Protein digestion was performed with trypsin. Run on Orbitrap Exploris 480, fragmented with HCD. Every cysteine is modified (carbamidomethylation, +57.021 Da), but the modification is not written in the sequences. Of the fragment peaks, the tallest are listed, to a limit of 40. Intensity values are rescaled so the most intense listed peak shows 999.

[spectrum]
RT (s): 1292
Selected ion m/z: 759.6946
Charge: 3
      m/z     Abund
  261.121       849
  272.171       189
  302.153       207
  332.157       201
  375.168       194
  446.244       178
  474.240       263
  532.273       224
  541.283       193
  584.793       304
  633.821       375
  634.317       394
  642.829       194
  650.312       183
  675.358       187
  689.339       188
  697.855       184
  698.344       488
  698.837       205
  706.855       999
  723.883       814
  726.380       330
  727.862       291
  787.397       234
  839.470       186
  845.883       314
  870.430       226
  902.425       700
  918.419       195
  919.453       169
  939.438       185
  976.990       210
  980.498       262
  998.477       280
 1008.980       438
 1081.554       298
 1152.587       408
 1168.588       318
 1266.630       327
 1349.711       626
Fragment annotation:
- 845.88: y15++
- 902.43: y16++ +L
- 1008.98: y18++ +NV
- 375.17: b3 +IM[Oxidation]N
- 474.24: b4 +V
- 870.43: b8
- 706.86: b13-H2O++
- 446.24: a4
Best match: IM[Oxidation]NVLGEPIDM[Oxidation]KGDIGEEER
Confidence in the match: fairly high, 90%
Mods: oxidation on M2 and oxidation on M11; Calculated mass: 2276.0664 Da; Intensity explained: 25%; Bond coverage: 5 of 19; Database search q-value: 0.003; Measured neutral mass: 2276.062 Da